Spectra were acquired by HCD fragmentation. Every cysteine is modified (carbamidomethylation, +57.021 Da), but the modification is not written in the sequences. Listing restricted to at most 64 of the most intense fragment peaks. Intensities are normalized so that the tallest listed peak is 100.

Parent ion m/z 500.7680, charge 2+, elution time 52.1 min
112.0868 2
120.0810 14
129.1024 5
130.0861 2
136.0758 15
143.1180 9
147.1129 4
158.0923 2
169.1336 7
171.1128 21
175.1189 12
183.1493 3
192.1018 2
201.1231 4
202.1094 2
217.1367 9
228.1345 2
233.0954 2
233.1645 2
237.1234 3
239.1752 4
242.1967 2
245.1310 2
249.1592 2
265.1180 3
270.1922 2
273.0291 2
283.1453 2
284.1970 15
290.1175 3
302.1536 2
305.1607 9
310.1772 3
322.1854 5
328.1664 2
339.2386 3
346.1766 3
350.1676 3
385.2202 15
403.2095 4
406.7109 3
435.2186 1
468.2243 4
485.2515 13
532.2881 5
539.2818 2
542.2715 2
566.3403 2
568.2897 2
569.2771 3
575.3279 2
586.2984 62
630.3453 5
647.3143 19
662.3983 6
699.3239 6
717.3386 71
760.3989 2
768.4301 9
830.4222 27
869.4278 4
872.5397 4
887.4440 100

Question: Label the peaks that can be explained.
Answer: y1 = 175.12, y2 = 322.19, y3 = 485.25, y4 = 586.30, y5 = 717.34, y6 = 830.42, y7 = 887.44, b2 = 171.11, b3 = 284.20, y1-NH3 = 158.09, y2-NH3 = 305.16, y3-NH3 = 468.22, y4-H2O = 568.29, y4-NH3 = 569.28, y5-H2O = 699.32, y5-H2O 2+ = 350.17, y6-H2O 2+ = 406.71, y7-H2O = 869.43, y7-H2O 2+ = 435.22, a2 = 143.12, LM-CO internal = 217.14, MT internal = 233.10, TY-CO internal = 237.12, LM internal = 245.13, TY internal = 265.12, GLM internal = 302.15, LMT-H2O internal = 328.17, LMT internal = 346.18, Imm-R-NH3 = 112.09, Imm-F = 120.08, Imm-Y = 136.08

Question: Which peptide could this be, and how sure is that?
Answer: IGLMTYFR
ID confidence: 99%

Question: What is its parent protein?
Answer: Pre-mRNA-processing-splicing factor 8 (PRPF8, Q6P2Q9), residues 1268 to 1275.

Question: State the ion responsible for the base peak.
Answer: m/z 887.4440 corresponds to y7, i.e. the last 7 residues (GLMTYFR), charge 1+.

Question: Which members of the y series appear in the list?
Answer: y1, y2, y3, y4, y5, y6 and y7.

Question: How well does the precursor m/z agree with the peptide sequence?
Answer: From the calculated m/z, 500.7679, an error of +0.3 ppm follows.